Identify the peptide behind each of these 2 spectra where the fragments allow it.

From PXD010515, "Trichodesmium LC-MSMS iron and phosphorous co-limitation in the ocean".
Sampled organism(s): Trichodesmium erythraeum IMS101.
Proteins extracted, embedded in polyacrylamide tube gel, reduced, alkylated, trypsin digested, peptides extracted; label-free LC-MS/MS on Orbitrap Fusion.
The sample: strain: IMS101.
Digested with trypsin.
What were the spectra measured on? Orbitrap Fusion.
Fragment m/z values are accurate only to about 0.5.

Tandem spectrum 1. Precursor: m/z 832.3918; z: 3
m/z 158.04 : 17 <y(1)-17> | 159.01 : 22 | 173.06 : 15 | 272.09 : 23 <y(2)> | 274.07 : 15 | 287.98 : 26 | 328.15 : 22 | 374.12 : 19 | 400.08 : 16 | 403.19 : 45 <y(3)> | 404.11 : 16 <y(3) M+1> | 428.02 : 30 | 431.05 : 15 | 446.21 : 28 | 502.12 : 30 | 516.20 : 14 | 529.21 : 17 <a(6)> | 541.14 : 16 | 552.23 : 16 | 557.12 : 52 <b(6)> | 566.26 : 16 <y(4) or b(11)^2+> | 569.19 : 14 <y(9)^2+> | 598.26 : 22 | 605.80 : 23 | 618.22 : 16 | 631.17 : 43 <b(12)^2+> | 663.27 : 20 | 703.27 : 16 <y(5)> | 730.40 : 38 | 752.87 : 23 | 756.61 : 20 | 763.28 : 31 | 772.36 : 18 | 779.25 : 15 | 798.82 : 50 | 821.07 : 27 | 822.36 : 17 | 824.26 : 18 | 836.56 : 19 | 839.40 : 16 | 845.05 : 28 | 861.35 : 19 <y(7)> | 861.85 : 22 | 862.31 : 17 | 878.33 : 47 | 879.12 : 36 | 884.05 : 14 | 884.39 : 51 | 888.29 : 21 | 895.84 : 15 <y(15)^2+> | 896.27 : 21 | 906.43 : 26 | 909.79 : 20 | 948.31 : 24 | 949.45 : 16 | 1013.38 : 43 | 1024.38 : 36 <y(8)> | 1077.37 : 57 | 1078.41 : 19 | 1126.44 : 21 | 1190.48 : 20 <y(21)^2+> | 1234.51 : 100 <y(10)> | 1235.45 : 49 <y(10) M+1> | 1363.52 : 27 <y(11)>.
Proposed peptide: NGNGTIFPNSEEPIYGTHYMPR as its M+1 isotope
Match probability: 0.50
Next best: N[Deamidated]GNGTIFPNSEEPIYGTHYMPR (confidence 0.35); NGN[Deamidated]GTIFPNSEEPIYGTHYMPR (confidence 0.15)
Deamidation and a 13C precursor both add about 1 Da.
Observed mass: 2494.154 Da (M+1 peak)

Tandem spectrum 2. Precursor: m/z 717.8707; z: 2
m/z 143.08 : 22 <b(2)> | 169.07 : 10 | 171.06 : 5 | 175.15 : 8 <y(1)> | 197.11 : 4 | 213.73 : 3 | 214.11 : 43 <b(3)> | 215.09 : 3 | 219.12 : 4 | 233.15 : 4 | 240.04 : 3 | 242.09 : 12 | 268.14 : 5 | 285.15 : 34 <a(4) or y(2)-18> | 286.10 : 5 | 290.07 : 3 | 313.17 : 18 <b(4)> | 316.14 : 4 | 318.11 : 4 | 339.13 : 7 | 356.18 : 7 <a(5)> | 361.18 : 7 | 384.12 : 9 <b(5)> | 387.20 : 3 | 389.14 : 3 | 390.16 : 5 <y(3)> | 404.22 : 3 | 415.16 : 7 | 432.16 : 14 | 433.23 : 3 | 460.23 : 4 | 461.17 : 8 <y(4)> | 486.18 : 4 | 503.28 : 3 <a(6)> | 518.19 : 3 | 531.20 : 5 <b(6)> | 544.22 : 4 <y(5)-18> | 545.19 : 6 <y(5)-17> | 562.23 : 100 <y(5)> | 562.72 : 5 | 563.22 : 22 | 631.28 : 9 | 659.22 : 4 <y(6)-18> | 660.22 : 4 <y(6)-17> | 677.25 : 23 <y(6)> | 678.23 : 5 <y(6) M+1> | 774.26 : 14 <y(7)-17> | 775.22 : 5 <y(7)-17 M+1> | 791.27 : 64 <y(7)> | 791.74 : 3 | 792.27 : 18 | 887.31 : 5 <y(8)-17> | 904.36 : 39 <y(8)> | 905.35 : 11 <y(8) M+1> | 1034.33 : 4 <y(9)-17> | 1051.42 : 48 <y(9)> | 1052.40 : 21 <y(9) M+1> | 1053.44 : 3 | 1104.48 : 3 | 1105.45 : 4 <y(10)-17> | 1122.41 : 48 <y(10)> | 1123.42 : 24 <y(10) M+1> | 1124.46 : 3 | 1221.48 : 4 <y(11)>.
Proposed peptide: AAAVAFINN[Deamidated]TASQR
Match probability: 0.98
Next best: none found
Modified residues: deamidation on N9; Theoretical neutral mass: 1433.7263 Da; Intensity explained: 76%; Observed mass: 1433.727 Da; Order taken from the database: S12-Q13